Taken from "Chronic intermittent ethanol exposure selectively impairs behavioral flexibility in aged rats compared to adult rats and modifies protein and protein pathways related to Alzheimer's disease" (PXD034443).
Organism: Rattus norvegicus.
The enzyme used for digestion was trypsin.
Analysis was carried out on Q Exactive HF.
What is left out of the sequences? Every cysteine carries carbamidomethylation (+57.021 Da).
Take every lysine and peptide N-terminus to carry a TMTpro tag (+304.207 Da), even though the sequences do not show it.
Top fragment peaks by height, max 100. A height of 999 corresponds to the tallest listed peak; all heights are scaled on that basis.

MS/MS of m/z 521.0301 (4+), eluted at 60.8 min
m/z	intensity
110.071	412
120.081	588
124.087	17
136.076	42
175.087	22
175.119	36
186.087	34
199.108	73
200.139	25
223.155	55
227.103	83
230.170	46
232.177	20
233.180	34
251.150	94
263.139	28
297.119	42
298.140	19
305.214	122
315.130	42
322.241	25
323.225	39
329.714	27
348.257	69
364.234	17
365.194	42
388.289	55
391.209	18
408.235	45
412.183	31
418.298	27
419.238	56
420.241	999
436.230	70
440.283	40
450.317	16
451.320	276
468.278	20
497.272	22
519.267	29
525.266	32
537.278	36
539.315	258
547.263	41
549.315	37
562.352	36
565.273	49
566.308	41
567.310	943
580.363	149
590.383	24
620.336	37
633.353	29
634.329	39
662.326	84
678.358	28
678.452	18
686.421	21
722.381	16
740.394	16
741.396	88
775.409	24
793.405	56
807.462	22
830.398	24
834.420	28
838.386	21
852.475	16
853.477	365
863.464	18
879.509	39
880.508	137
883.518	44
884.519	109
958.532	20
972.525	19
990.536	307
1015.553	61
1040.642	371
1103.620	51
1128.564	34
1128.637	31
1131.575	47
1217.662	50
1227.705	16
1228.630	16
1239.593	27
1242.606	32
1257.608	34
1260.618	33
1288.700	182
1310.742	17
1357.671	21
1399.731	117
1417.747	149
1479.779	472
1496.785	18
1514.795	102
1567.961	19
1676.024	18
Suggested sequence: DFPEANLHLCEK
Chance of being right: 99%
Not ruled out: none found
PTMs: only the fixed ones
Molecular formula: C80[13C]14H147N19[15N]4O27S
Theoretical neutral mass: 2080.0909 Da
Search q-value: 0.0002
Protein: Lipid droplet-associated hydrolase (Ldah, Q5HZX7)
Fragment matches: 110.071 imm H; 120.081 imm F; 186.087 internal-AN; 199.108 internal-PE-CO; 223.155 internal-LH-CO; 227.103 internal-PE; 251.150 internal-LH; 297.119 internal-EAN-H2O; 298.140 internal-PEA; 305.214 cleaved tag; 315.130 internal-EAN; 364.234 internal-LHL; 365.194 internal-NLH; 412.183 internal-PEAN; 420.241 b1; 436.230 internal-ANLH; 451.320 y1; 525.266 internal-PEANL; 539.315 a2; 562.352 y2-H2O; 567.310 b2; 580.363 y2; 662.326 internal-PEANLH; 722.381 y3-H2O; 740.394 y3; 793.405 b4; 853.477 y4; 972.525 y5-H2O; 990.536 y5; 1103.620 y6; 1217.662 y7; 1228.630 b8; 1288.700 y8; 1399.731 y9-H2O; 1417.747 y9; 1496.785 y10-H2O; 1514.795 y10